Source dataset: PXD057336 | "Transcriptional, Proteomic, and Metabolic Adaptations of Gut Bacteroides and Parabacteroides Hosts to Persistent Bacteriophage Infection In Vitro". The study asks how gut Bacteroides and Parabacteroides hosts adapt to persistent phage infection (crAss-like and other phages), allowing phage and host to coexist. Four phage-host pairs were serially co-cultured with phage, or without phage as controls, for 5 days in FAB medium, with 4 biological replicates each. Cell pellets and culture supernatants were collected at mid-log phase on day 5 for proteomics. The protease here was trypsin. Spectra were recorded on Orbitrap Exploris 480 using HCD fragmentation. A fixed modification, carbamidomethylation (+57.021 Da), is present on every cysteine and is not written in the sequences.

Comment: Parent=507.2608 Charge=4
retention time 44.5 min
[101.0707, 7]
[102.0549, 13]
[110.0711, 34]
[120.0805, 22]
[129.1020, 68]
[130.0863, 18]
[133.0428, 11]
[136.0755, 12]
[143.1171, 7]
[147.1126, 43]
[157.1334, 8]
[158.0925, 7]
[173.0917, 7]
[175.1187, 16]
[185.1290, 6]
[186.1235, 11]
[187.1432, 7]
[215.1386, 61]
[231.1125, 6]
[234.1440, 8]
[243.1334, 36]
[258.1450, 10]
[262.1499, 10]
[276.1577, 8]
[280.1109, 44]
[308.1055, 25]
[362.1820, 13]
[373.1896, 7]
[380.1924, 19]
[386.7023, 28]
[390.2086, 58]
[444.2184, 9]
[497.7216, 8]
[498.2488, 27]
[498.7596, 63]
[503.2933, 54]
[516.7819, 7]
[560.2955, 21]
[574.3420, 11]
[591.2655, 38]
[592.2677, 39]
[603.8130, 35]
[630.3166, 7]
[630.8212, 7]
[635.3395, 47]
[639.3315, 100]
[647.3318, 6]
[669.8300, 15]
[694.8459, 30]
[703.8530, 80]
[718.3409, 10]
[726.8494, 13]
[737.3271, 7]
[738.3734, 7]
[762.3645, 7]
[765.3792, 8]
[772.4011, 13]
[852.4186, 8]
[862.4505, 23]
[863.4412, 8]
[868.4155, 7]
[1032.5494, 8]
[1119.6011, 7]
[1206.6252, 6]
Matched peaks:
- 101.0707: Q immonium
- 102.0549: E immonium
- 120.0805: F immonium
- 158.0925: y1-NH3
- 175.1187: y1
- 262.1499: y2
- 390.2086: y3
- 503.2933: y4
- 669.8300: b12^2
- 718.3409: b13-NH3^2
- 726.8494: b13^2
- 762.3645: b14^2
Proposed peptide: KTESKDTISFSNNAIQSR (prob. 90%)
Monoisotopic mass: 2025.0127 Da; Precursor mass error: +0.7 ppm; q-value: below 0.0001; Protein: XRE family transcriptional regulator (DWX27_16470, A0A3E4L2K6); Taxon: Bacteroides intestinalis; Order taken from the database: K1-N12
Apparently also in the isolation window: ELHPDYLK, 2+, precursor 507.77. Ions: y1 147.1126, b2 243.1334, b3 380.1924, b5 592.2677, y5 635.3395, y6 772.4011, b7 868.4155